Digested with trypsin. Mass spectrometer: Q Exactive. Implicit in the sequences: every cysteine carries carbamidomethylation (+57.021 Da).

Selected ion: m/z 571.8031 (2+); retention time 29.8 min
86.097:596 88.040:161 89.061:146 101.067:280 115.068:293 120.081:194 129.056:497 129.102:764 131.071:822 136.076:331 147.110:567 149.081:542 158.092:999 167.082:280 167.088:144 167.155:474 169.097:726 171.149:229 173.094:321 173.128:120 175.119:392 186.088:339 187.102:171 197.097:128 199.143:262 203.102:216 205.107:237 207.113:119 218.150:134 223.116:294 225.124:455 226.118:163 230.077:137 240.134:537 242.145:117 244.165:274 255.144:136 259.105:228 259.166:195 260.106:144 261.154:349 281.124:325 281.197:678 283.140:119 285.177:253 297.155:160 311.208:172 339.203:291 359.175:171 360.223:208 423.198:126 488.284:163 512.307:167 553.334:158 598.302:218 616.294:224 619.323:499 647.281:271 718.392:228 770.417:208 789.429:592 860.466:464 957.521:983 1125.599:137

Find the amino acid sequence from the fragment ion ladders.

Given a precursor m/z of 571.8031 and a charge of 2+, the neutral mass equals 1141.592 Da.

The y series is read from the C-terminus and starts from water plus a proton (19.018):
y2 261.154: +242.136 = a gap (could be E + L/I, or K + N, in either order)
y3 360.223: +99.069 = V
y4 488.284: +128.061 = Q
y5 619.323: +131.039 = M
y6 718.392: +99.069 = V
y7 789.429: +71.037 = A
y8 860.466: +71.037 = A
y9 957.521: +97.055 = P
The gap from the last y ion to the whole peptide (MH+) is 185.08, which corresponds to a gap (could be A + N, or G + Q, in either order)

The b series is read from the N-terminus and starts from a proton (1.007):
b2 186.088: +185.081 = a gap (could be A + N, or G + Q, in either order)
b3 283.140: +97.052 = P

What the steps support is <185.081>PAAVMQV<242.136>; they leave the rest open.

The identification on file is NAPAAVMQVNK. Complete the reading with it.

185.081 Da is NA, whose residues add up to 185.080.
242.136 Da is NK, whose residues add up to 242.138.
Total: 1141.591 Da calculated, 1141.592 Da from the precursor.

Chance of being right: 0.99
Peak assignments: y2 +NK 261.154; y3 +V 360.223; y4 +Q 488.284; y5 +M 619.323; y6 +V 718.392; y7 +A 789.429; y8 +A 860.466; y9 +P 957.521; b2 +NA 186.088; b3 +P 283.140; y1-H2O 129.102; a2 158.092; a3 255.144; int APA 240.134; int PAAV 339.203; int VMQ 359.175; int PAAVMQ 598.302